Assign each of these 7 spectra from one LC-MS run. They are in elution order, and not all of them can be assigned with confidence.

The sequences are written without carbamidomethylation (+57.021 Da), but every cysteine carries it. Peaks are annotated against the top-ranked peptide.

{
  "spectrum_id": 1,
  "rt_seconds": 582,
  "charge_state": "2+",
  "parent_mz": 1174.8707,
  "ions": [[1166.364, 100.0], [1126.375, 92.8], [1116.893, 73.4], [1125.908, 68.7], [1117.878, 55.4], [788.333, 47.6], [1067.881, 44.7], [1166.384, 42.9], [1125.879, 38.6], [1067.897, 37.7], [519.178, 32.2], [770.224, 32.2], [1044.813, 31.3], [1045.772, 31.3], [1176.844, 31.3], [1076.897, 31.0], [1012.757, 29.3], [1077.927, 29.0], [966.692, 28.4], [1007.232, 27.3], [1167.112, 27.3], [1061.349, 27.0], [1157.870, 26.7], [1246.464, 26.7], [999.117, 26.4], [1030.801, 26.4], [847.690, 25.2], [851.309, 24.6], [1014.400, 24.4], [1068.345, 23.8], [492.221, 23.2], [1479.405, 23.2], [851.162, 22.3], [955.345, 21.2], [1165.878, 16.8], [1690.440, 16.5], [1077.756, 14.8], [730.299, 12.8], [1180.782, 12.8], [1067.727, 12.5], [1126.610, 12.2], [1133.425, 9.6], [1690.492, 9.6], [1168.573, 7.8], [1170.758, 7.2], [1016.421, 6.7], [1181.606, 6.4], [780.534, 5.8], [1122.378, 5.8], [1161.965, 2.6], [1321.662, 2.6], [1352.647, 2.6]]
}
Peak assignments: y7 at 788.333 | y8 at 955.345 | b14 at 1690.440 | y18-NH3++ at 1044.813 | y19-H3PO4++ at 1061.349 | b10-H3PO4 at 1014.400 | p-H3PO4++ at 1125.879 | p-H2O++ at 1165.878 | p-NH3++ at 1166.364 | p-H3PO4++ M+1 at 1126.375 | p-H2O++ M+1 at 1166.384
Assignment: ENQSEGKGS(ph)DS(ph)DS(ph)EGDNPEK - toss-up, 40% or ENQS(ph)EGKGSDS(ph)DS(ph)EGDNPEK - long shot, 15% or ENQS(ph)EGKGS(ph)DSDS(ph)EGDNPEK - long shot, 5%
The site of the modification is ambiguous.

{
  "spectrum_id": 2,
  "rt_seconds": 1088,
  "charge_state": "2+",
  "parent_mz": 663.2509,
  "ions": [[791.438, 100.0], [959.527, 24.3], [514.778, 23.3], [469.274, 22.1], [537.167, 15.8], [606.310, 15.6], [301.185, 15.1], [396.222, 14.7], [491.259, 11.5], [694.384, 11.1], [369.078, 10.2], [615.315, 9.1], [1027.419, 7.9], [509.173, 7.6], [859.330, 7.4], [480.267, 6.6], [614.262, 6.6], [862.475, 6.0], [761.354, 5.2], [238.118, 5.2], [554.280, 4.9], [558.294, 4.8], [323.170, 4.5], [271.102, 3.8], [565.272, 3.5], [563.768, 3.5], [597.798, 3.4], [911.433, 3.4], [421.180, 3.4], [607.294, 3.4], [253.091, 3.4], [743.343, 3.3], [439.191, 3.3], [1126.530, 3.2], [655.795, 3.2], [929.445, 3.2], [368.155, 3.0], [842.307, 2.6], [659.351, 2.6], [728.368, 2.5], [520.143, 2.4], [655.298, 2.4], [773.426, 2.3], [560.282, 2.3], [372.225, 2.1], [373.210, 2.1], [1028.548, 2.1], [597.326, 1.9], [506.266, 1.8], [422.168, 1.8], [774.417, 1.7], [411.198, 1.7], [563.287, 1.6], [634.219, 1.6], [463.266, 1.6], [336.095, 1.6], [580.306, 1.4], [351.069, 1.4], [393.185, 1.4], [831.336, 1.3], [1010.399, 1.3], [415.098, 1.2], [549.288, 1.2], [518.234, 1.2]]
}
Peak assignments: y5 at 491.259 | b4 at 369.078 | b4-H3PO4 at 271.102 | b4-H2O at 351.069 | p-H3PO4++ at 614.262
Assignment: SS(ph)GGMDYGMVGGK - long shot, 20% or S(ph)SGGMDYGMVGGK - long shot, 20%
The site of the modification is ambiguous.

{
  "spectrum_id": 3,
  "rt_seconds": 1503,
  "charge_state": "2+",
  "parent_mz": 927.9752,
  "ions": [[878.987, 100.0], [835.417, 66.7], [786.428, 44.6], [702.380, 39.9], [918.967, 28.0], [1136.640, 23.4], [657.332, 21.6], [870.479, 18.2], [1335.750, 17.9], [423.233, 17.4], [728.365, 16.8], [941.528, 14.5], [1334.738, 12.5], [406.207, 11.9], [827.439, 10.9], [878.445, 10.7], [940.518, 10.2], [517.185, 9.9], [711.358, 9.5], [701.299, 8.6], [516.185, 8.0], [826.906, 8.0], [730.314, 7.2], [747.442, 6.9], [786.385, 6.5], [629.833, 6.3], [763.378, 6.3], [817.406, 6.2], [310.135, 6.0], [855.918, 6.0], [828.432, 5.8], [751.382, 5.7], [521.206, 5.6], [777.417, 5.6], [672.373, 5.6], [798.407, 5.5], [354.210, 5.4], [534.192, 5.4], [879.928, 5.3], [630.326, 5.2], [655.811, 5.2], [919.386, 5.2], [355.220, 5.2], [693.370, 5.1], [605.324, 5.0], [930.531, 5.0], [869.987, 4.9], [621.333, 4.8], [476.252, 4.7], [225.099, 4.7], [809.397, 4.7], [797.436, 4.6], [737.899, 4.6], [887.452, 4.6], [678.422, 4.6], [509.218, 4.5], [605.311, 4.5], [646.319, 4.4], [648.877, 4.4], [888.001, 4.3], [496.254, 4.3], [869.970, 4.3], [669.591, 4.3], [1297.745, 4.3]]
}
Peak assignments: y6 at 657.332 | y7 at 728.365 | y8 at 827.439 | y9 at 940.518 | y11 at 1136.640 | y13 at 1334.738 | y14++ at 751.382 | y16++ at 835.417 | b4 at 354.210 | b5 at 521.206 | y14-H3PO4++ at 702.380 | y15-H3PO4++ at 737.899 | y16-H3PO4++ at 786.428 | y16-NH3++ at 826.906 | b5-H3PO4 at 423.233 | b7-H3PO4 at 621.333 | b7-H2O at 701.299 | b10-H3PO4 at 930.531 | p-H3PO4++ at 878.987 | p-H2O++ at 918.967 | int. SH at 225.099 | int. PAS(ph)PT at 534.192 | y13 M+1 at 1335.750
Assignment: GKPAS(ph)PTPVIVASHTANK - near certain, 99%
Mods: phosphorylation on S5 | Calculated mass: 1853.9401 Da | Cleavages seen: 8 of 17 | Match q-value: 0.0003 | Organism: Homo sapiens

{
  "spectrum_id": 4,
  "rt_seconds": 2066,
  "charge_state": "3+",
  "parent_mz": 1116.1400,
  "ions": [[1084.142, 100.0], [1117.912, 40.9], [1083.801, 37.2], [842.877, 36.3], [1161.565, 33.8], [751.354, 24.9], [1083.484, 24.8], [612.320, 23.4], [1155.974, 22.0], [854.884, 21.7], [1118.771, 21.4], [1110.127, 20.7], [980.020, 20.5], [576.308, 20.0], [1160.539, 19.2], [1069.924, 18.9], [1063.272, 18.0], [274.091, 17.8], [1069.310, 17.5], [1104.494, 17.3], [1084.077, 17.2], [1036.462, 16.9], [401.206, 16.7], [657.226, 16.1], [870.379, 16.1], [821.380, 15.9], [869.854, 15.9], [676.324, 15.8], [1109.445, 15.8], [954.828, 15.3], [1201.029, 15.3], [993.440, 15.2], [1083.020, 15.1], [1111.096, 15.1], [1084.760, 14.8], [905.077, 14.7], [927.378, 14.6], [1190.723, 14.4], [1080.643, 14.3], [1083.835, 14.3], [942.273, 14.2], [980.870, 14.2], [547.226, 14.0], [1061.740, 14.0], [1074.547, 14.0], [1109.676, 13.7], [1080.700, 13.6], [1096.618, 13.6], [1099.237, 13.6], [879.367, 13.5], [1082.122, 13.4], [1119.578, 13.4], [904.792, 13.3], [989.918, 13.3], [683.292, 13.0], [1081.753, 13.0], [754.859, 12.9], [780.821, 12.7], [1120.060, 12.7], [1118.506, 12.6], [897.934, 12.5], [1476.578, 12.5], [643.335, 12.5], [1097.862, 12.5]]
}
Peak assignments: y11 at 1036.462 | b5 at 612.320 | b11 at 1160.539 | b17++ at 869.854 | b21++ at 1069.924 | b23++ at 1155.974 | y24-H3PO4++ at 1109.445 | p-H3PO4+++ at 1083.484 | p-H2O+++ at 1110.127
Assignment: RPPFNPHGGAEPGADS(ph)AEGDVGDGDGDFGAGVNK - toss-up, 60%

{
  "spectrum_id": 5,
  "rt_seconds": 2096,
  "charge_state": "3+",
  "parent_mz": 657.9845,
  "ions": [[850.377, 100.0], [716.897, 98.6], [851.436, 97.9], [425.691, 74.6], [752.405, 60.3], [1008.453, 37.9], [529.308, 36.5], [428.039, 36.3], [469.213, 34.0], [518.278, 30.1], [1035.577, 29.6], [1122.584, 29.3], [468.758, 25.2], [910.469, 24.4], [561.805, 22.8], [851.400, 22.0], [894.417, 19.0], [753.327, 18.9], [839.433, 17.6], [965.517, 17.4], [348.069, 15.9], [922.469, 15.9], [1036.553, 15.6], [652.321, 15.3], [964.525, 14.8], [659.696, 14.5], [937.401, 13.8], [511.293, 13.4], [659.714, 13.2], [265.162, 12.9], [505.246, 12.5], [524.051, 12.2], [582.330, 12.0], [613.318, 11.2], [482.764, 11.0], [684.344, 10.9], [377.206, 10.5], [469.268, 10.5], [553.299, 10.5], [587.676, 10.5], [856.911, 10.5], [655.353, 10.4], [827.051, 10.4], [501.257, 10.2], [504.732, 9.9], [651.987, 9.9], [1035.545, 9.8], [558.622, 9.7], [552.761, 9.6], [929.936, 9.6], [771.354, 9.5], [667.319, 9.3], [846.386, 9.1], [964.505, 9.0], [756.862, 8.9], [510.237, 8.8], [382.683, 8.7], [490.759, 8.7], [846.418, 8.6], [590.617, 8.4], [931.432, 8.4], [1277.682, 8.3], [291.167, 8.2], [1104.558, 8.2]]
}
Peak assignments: y5 at 529.308 | y5++ at 265.162 | y7 at 753.327 | y8 at 850.377 | y8++ at 425.691 | y9 at 937.401 | y9++ at 469.213 | y10 at 1008.453 | y10++ at 504.732 | y18++ at 894.417 | y19++ at 929.936 | b9 at 851.436 | b10 at 964.525 | b10++ at 482.764 | b11 at 1035.545 | b11++ at 518.278 | b12 at 1122.584 | b12++ at 561.805 | y5-H2O at 511.293 | y7-H3PO4 at 655.353 | y8-H3PO4 at 752.405 | y9-H3PO4 at 839.433 | y10-H3PO4 at 910.469 | y11-NH3++ at 552.761 | y15-H2O++ at 756.862 | b12-H2O at 1104.558 | p-H2O+++ at 651.987 | p-NH3+++ at 652.321
Assignment: LASGLHSNAIASPGS(ph)PSLGR - very likely, 90%
Mods: phosphorylation on S15 | Calculated mass: 1970.9575 Da | Cleavages seen: 8 of 19 | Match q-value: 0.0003 | Organism: Homo sapiens

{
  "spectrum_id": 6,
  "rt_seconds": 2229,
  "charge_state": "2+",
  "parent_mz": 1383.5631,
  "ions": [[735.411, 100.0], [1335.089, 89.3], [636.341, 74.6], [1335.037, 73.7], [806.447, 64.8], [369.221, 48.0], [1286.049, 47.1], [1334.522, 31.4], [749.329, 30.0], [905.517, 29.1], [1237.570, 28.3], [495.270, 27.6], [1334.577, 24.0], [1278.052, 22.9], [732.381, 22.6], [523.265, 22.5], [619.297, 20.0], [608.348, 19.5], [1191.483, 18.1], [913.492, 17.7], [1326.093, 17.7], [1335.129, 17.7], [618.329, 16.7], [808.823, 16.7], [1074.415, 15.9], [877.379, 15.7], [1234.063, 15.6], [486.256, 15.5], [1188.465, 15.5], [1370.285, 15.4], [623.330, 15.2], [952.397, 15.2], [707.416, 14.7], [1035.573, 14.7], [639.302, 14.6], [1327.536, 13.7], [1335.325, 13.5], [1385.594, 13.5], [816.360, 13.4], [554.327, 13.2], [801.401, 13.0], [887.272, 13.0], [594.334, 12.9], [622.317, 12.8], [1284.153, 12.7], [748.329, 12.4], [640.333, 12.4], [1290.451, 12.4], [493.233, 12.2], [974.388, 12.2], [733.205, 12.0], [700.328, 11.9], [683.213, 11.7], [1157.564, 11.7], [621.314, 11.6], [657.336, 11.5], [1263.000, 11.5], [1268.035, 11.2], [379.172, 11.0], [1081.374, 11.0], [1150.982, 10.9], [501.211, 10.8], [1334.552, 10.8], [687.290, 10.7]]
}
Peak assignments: y5 at 619.297 | y6 at 748.329 | y7 at 877.379 | b5 at 523.265 | b6 at 636.341 | b7 at 735.411 | b8 at 806.447 | b9 at 905.517 | b19++ at 1074.415 | y8-H2O at 974.388 | y23-H3PO4++ at 1278.052 | b6-H2O at 618.329 | a6 at 608.348 | a7 at 707.416 | p-H3PO4++ at 1334.577
Assignment: ISGQHLVAVEEDAES(ph)EDEEEEDVK - very likely, 90%
Mods: phosphorylation on S15 | Calculated mass: 2765.1440 Da | Cleavages seen: 8 of 23 | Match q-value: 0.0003 | Organism: Homo sapiens

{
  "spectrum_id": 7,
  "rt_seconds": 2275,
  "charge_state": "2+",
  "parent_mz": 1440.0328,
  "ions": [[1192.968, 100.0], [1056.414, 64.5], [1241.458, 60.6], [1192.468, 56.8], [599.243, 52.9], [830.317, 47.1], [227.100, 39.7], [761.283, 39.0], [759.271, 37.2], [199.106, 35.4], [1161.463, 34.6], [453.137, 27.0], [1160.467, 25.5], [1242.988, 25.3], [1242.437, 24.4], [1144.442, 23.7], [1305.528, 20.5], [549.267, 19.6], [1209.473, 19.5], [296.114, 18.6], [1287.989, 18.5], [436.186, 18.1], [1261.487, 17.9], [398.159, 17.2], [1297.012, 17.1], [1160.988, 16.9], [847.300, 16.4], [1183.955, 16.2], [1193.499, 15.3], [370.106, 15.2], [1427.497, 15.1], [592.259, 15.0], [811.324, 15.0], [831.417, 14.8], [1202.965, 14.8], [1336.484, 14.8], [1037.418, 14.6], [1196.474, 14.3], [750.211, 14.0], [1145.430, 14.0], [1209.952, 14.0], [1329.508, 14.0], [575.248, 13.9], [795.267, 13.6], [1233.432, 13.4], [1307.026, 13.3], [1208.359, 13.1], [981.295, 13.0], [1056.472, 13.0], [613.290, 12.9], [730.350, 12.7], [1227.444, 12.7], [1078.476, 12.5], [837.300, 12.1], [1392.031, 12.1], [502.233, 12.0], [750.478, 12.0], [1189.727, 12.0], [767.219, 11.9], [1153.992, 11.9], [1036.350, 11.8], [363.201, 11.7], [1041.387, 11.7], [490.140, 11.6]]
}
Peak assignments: y3 at 436.186 | y4 at 599.243 | y5 at 759.271 | y6 at 830.317 | y8 at 1056.414 | y10 at 1336.484 | y21++ at 1241.458 | y21-H3PO4++ at 1192.468 | y23-H3PO4++ at 1305.528 | b6-NH3 at 575.248 | b12-NH3 at 1209.473 | y21-H3PO4++ M+1 at 1192.968
Assignment: GNPEPPVSGEM(ox)DDN(deam)SLS(ph)PEACYECK - very likely, 90%
Mods: oxidation on M11, deamidation on N14 and phosphorylation on S17 | Calculated mass: 2878.0657 Da | Cleavages seen: 7 of 24 | Organism: Homo sapiens

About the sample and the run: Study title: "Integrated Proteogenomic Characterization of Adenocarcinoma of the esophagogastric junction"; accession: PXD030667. Organism(s): Homo sapiens. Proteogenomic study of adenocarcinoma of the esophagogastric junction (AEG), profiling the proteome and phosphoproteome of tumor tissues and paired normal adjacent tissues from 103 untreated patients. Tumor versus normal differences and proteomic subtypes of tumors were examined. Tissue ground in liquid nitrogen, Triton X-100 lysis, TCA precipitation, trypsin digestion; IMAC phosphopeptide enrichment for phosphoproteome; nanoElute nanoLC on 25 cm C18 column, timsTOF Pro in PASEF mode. The enzyme used for digestion was trypsin.